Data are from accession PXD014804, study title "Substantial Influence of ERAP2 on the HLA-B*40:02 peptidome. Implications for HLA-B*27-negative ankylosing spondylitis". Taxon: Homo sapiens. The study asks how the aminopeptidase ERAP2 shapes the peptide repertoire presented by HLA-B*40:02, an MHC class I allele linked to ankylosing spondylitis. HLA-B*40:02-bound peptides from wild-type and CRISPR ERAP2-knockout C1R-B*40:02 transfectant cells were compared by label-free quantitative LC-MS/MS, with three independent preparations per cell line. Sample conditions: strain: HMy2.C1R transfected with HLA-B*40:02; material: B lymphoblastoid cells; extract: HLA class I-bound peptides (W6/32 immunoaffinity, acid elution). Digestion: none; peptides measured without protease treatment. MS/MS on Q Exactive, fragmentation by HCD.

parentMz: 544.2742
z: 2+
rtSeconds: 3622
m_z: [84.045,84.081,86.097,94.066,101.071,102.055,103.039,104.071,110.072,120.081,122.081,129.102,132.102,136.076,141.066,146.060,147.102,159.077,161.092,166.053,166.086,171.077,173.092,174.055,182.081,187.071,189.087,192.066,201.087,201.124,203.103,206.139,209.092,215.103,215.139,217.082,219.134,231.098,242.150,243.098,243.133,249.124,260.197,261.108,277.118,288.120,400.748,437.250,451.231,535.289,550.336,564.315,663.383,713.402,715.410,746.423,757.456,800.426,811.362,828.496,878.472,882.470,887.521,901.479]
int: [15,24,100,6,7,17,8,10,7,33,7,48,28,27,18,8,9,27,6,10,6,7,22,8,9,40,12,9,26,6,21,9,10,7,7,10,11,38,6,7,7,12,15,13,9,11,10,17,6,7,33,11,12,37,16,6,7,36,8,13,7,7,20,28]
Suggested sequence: GETSYIRVY
Confidence in the match: 99%
PTMs: none
Chemical formula: C49H74N12O16
Monoisotopic mass: 1086.5346 Da
Bond coverage: 6 of 8
Protein: Serine/arginine-rich splicing factor 9 (SRSF9, Q13242)
Observed mass: 1086.534 Da
Order not shown by the fragments: G1-E2, R7-V8
Peak labels: 86.10: Imm-L/I; 187.07: b2+; 713.40: y5+; 800.43: y6+; 550.34: y4+; 901.48: y7+; 136.08: Imm-Y; 159.08: a2+; 437.25: y3+; 102.06: Imm-E; 84.05: Imm-E-H2O; 288.12: b3+; 182.08: y1+